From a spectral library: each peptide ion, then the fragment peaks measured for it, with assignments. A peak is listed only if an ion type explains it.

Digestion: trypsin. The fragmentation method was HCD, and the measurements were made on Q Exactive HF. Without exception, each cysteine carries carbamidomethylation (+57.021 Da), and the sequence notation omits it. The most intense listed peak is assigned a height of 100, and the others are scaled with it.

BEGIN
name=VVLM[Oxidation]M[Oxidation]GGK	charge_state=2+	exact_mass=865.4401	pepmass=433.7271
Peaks
m/z 767.378, ab 20, ion y7
m/z 668.310, ab 82, ion y6
m/z 604.312, ab 77, ion y6-CH4SO
m/z 555.226, ab 18, ion y5
m/z 491.228, ab 14, ion y5-CH4SO
m/z 408.190, ab 9, ion y4
m/z 384.193, ab 3, ion y7^2
m/z 344.192, ab 4, ion y4-CH4SO
m/z 334.657, ab 9, ion y6^2
m/z 302.660, ab 4, ion y6-CH4SO^2
m/z 261.155, ab 6, ion y3
m/z 199.144, ab 39, ion b2
m/z 171.149, ab 100, ion a2
END
P(correct): 98%

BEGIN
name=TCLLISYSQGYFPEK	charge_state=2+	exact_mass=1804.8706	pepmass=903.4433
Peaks
m/z 1544.799, ab 15, ion y13
m/z 1431.715, ab 23, ion y12
m/z 1318.632, ab 53, ion y11
m/z 1301.615, ab 3, ion y11-NH3
m/z 1205.547, ab 97, ion y10
m/z 1118.515, ab 29, ion y9
m/z 955.451, ab 27, ion y8
m/z 868.418, ab 6, ion y7
m/z 851.394, ab 4, ion y7-NH3
m/z 740.361, ab 15, ion y6
m/z 683.339, ab 4, ion y5
m/z 601.340, ab 9, ion b5
m/z 583.328, ab 5, ion b5-H2O
m/z 573.343, ab 4, ion a5
m/z 520.277, ab 32, ion y4
m/z 488.254, ab 51, ion b4
m/z 470.243, ab 10, ion b4-H2O
m/z 460.259, ab 13, ion a4
m/z 387.206, ab 10, ion int(CLL)
m/z 375.169, ab 100, ion b3
m/z 373.208, ab 62, ion y3
m/z 357.159, ab 8, ion b3-H2O
m/z 355.197, ab 4, ion y3-H2O
m/z 276.155, ab 4, ion y2
m/z 274.123, ab 7, ion int(CL)
m/z 262.085, ab 69, ion b2
m/z 258.145, ab 5, ion y2-H2O
m/z 246.127, ab 4, ion int(CL-CO)
m/z 234.091, ab 7, ion a2
m/z 227.176, ab 7, ion int(LL)
m/z 227.103, ab 11, ion int(PE)
m/z 201.124, ab 5, ion int(IS)
m/z 199.180, ab 3, ion int(LL-CO)
m/z 199.108, ab 6, ion int(PE-CO)
m/z 183.113, ab 5, ion int(IS-H2O)
END
P(correct): 99%